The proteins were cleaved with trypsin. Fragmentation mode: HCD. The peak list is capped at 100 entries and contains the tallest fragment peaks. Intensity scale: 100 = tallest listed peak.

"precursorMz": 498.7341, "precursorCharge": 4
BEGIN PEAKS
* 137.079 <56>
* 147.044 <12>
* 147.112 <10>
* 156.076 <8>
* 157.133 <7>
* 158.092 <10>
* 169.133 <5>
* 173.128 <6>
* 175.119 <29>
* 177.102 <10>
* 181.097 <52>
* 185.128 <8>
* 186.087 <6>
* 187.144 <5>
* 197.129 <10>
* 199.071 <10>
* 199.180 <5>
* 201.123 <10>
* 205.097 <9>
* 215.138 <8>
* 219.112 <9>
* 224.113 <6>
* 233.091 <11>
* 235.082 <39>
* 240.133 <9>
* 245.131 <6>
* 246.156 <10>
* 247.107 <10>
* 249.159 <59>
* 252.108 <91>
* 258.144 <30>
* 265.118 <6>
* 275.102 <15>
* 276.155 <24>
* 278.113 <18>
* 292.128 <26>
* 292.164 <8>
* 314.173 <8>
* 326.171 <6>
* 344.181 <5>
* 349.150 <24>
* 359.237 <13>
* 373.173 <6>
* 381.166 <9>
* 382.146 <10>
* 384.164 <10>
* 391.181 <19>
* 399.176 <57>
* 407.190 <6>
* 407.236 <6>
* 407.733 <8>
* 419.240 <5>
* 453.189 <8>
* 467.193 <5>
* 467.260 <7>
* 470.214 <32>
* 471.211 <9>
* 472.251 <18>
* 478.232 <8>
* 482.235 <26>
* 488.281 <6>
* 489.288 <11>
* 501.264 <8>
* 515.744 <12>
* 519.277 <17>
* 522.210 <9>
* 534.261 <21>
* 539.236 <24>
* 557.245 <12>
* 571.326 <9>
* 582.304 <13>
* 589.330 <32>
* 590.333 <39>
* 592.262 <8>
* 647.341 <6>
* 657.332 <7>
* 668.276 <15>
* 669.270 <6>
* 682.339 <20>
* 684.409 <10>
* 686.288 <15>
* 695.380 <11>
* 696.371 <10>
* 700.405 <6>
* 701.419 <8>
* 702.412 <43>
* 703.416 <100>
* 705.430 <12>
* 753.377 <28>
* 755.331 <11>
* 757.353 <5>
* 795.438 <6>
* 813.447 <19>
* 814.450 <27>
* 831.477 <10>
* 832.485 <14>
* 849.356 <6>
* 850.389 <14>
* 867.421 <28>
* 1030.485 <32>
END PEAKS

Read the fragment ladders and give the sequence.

Neutral precursor mass: 1990.907 Da, from m/z 498.7341 at charge 4+.

y ladder, read from the C-terminal end, beginning with water plus a proton (19.018):
y1 147.112: +128.094 = K
y2 276.155: +129.043 = E
y3 391.181: +115.026 = D
y4 519.277: +128.096 = K
y5 682.339: +163.062 = Y
y6 753.377: +71.038 = A
y7 867.421: +114.044 = N
y8 1030.485: +163.064 = Y
How far from the last y ion to MH+? 961.43 = an unread stretch

From the N-terminus, the b series, with one proton (1.007) as its origin:
b2 252.108: +251.101 = maybe H + N; order not shown
b3 399.176: +147.068 = F
b4 470.214: +71.038 = A
b5 557.245: +87.031 = S
b6 686.288: +129.043 = E
b7 849.356: +163.068 = Y

b 849.356 plus y 1030.485 differs from the neutral mass plus two protons by 113.08 = L/I

Partial sequence: <251.101>FASEYLYNAYKDEK. L is written for L/I.

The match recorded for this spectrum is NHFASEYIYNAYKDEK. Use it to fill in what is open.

251.101: NH, 251.102 by calculation
Whole peptide: calculated 1990.906 Da, measured 1990.907.

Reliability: 99%
Fragment matches: [(147.112, "y1+"), (224.113, "a2+"), (235.082, "b2-NH3+"), (252.108, "b2+"), (258.144, "y2-H2O+"), (276.155, "y2+"), (349.150, "int(YNA)"), (373.173, "y3-H2O+"), (381.166, "b3-H2O+"), (382.146, "b3-NH3+"), (391.181, "y3+"), (399.176, "b3+"), (407.190, "int(YKD)"), (453.189, "b4-NH3+"), (470.214, "b4+"), (478.232, "int(AYKD)"), (501.264, "y4-H2O+"), (515.744, "y8++"), (519.277, "y4+"), (539.236, "b5-H2O+"), (557.245, "b5+"), (668.276, "b6-H2O+"), (682.339, "y5+"), (686.288, "b6+"), (753.377, "y6+"), (849.356, "b7+"), (850.389, "y7-NH3+"), (867.421, "y7+"), (1030.485, "y8+")]
Probable second peptide in the scan: YQLTELAR (2+, m/z 497.27): y1+ 175.119, y2+ 246.156, b2+ 292.128, y3+ 359.237, y4+ 488.281, y5+ 589.330, y6+ 702.412